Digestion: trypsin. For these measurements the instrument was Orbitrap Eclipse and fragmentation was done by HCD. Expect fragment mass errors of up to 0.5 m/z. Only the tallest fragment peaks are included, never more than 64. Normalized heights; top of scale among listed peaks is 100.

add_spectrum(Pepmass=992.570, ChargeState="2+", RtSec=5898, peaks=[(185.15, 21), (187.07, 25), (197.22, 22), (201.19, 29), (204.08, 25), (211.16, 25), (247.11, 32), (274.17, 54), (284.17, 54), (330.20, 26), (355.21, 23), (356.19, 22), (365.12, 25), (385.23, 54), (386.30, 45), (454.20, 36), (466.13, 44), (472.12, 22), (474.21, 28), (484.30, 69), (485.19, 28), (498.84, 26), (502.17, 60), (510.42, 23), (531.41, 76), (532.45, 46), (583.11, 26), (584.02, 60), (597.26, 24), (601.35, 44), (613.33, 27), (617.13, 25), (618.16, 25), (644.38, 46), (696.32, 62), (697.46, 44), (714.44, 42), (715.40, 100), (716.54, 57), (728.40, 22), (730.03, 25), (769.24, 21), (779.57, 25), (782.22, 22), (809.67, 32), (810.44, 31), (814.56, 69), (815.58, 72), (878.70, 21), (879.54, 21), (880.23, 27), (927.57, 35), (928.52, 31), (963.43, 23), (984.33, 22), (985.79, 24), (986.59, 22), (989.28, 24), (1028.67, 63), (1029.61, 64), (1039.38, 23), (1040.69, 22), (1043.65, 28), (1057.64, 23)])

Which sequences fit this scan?
TVETAVLIETLVALGAEVR - very strong

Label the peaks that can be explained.
* 274.17 = y2
* 474.21 = y4
* 531.41 = y5
* 644.38 = y6
* 715.40 = y7
* 814.56 = y8
* 927.57 = y9
* 1028.67 = y10
* 201.19 = b2
* 330.20 = b3
* 502.17 = b5
* 601.35 = b6
* 714.44 = b7
* 1057.64 = b10
* 484.30 = b5-H2O
* 696.32 = b7-H2O
* 485.19 = b5-H2O 13C
* 716.54 = y7 13C

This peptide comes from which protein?
Adenosylhomocysteinase (Ahcy, P50247), residues 57 to 75; the same sequence is also encoded elsewhere (other genes: 2).

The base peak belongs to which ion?
The identity of the m/z 715.40 peak is y7: the last 7 residues (ALGAEVR), charge 1+.

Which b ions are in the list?
b2, b3, b5, b6, b7 and b10.